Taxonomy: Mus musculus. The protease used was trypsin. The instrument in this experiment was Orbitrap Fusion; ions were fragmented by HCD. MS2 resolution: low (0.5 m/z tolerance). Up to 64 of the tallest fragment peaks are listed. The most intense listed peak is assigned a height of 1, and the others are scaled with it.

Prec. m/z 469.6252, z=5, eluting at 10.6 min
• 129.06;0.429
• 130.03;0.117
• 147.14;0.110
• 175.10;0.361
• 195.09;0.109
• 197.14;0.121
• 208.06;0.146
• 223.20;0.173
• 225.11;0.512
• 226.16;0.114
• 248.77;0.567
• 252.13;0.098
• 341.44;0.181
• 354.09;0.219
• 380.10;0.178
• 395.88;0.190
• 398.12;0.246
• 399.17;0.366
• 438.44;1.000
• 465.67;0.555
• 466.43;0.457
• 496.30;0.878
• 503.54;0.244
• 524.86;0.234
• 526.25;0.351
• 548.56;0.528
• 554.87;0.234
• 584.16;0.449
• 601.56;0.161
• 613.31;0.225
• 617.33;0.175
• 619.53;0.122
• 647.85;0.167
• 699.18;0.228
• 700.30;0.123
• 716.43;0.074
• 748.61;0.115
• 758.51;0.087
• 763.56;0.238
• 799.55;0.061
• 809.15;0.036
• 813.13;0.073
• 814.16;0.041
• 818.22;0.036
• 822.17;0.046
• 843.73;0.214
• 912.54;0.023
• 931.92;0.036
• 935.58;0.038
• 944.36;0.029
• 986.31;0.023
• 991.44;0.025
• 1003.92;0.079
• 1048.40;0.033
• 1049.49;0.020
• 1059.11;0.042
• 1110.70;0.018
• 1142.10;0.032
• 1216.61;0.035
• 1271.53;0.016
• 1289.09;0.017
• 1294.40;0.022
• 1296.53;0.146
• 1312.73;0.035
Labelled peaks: 175.10 -> y1 +R, 399.17 -> y3 +SH, 496.30 -> y4 +P, 248.77 -> y4++, 944.36 -> y8, 619.53 -> y10++ +HR, 647.85 -> y11++ +G, 716.43 -> y12++ +H, 822.17 -> y15++ +GGP, 548.56 -> y15+++, 613.31 -> y17+++ +GH, 225.11 -> b2 +SH, 354.09 -> b3 +E, 380.10 -> b8++, 584.16 -> b17+++, 617.33 -> b18+++ +V, 208.06 -> b2-NH3, 197.14 -> a2 or b4-H2O++, 465.67 -> precursor-H2O^5
First choice: SHEGPGHGGPHGHRPHDVPSHR
Confidence: 99%
Monoisotopic mass: 2343.0866 Da
Mass error: +1.3 ppm
Matched intensity: 47%
Bond coverage: 13 of 21
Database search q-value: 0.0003
Measured neutral mass: 2343.090 Da
Order taken from the database: S1-H2, G4-P5, G6-H7, G9-P10, H13-R14, P15-D17, S20-H21